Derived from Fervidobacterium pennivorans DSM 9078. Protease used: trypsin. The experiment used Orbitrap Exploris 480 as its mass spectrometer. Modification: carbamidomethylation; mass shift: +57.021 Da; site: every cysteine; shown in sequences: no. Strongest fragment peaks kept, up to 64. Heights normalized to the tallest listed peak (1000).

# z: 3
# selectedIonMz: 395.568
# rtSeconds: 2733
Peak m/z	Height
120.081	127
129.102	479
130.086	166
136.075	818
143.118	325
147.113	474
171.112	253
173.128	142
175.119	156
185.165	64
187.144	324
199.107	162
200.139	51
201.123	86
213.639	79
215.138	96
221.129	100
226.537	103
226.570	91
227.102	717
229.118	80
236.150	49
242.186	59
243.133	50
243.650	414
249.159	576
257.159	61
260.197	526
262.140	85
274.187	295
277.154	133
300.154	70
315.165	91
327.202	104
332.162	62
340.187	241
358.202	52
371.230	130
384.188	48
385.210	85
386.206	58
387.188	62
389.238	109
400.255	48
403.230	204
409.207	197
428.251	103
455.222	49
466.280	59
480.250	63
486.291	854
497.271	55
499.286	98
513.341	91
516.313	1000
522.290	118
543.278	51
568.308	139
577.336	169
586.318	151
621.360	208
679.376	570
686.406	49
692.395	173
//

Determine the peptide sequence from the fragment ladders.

The precursor ion (m/z 395.568, charge 3+) has a neutral mass of 1183.682 Da.

From the C-terminus, the y series, with water plus one proton (19.018) as its origin:
y1 147.113: +128.095 = K
y2 260.197: +113.084 = L/I
y3 389.238: +129.041 = E
y4 486.291: +97.053 = P
y6 686.406: +200.115 = a gap (could be L/I + S, or T + V, in either order)
Delta (MH+ - last y): 498.28 = an unresolved gap

b series, read from the N-terminus, beginning at a proton (1.007):
b2 200.139: +199.132 = a gap (could be A + K, in either order)
b3 315.165: +115.026 = D
b4 428.251: +113.086 = L/I
b5 499.286: +71.035 = A
b6 586.318: +87.032 = S

b 586.318 plus y 486.291 differs from the neutral mass plus two protons by 113.09 = L/I

Sequence with mass gaps: [199.132 Da]DLASLPELK. I and L are not distinguished.

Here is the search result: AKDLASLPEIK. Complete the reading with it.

199.132 Da is AK, whose residues add up to 199.132.
Peptide mass: 1183.681 Da (calculated).

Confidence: very strong
Matched peaks: y1-H2O (129.102) | y1-NH3 (130.086) | y1 (147.113) | b2 (200.139) | y2-H2O (242.186) | y4++ (243.650) | y2 (260.197) | DLA internal (300.154) | b3 (315.165) | LPE internal (340.187) | y3-H2O (371.230) | DLAS internal (387.188) | y3 (389.238) | a4 (400.255) | b4 (428.251) | y4 (486.291) | b5 (499.286) | b6-H2O (568.308) | b6 (586.318) | y6 (686.406)